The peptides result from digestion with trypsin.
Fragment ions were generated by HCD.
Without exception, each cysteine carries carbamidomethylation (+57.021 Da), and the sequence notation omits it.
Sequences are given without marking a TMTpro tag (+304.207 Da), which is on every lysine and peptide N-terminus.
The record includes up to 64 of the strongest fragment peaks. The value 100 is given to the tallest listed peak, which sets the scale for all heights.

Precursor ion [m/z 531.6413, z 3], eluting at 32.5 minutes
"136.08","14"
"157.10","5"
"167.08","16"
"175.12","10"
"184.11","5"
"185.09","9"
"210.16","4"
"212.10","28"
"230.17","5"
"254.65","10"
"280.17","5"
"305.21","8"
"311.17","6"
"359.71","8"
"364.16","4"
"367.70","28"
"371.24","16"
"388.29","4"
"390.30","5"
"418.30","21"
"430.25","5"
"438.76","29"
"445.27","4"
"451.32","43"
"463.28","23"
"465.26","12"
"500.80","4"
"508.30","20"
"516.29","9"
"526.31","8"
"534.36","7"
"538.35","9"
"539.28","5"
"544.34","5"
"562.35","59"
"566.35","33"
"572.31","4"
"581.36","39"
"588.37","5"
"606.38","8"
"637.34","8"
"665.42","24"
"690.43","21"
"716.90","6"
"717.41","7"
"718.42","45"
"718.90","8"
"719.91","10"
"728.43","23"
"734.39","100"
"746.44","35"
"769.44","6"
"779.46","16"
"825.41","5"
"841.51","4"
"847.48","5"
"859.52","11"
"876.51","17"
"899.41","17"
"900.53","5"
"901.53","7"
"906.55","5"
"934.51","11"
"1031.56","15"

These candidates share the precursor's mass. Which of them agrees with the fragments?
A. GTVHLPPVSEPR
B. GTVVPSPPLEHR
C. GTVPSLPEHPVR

Pick C, GTVPSLPEHPVR. Matched b and y ions: 5 for A, 5 for B and 15 for C.

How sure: confident
Assignments:
157.10,PS-CO internal
167.08,PS-H2O internal
175.12,y1+
185.09,PS internal
254.65,y4++
305.21,whole tag
364.16,PEH internal
367.70,y6++
371.24,y3+
445.27,b2-H2O+
463.28,b2+
508.30,y4+
516.29,y9++
534.36,a3+
544.34,b3-H2O+
562.35,b3+
637.34,y5+
728.43,b5-H2O+
734.39,y6+
746.44,b5+
841.51,b6-H2O+
847.48,y7+
859.52,b6+
934.51,y8+
1031.56,y9+